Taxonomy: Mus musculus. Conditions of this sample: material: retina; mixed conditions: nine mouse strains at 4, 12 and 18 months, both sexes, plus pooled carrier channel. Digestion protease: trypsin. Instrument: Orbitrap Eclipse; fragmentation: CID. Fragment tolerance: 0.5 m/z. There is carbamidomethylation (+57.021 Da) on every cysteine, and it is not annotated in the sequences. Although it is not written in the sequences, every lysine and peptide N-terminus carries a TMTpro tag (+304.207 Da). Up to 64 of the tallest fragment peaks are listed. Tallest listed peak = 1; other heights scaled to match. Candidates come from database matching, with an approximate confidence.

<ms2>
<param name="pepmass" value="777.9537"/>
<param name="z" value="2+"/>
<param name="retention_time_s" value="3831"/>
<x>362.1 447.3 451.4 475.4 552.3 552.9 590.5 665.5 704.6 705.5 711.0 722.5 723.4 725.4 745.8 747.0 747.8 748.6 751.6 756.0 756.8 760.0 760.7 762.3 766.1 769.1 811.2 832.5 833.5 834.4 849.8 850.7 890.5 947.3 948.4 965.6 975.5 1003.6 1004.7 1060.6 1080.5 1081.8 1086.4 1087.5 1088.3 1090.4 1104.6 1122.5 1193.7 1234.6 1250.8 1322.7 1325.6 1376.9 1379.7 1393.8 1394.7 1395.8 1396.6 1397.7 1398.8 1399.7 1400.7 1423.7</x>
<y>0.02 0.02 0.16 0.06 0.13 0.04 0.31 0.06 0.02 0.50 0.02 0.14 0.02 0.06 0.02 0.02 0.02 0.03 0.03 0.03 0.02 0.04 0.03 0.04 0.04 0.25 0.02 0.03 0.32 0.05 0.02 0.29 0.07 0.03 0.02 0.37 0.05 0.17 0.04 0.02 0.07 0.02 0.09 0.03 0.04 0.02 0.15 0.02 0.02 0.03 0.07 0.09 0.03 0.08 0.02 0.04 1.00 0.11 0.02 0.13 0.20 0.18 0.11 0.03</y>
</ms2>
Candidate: GLDDQGLTK (99%)
PTMs: only the fixed ones | Elemental formula: C55[13C]14H117N13[15N]4O22 | Monoisotopic mass: 1553.8910 Da | Explained intensity: 53% | Bond coverage: 8 of 8 | Taxon: Mus musculus | Observed mass: 1553.893 Da | Specificity: one end was not made by the enzyme | Residues the ladder does not order: none
Ions assigned:
  447.3 a2
  451.4 y1
  475.4 b2
  552.3 y2
  590.5 b3
  665.5 y3
  704.6 y4-H2O
  705.5 b4
  722.5 y4
  723.4 y4 isotope
  769.1 p-H2O++
  832.5 y5-H2O
  833.5 b5
  834.4 b5 isotope
  850.7 y5
  890.5 b6
  965.6 y6
  975.5 a7
  1003.6 b7
  1004.7 b7 isotope
  1080.5 y7
  1104.6 b8
  1193.7 y8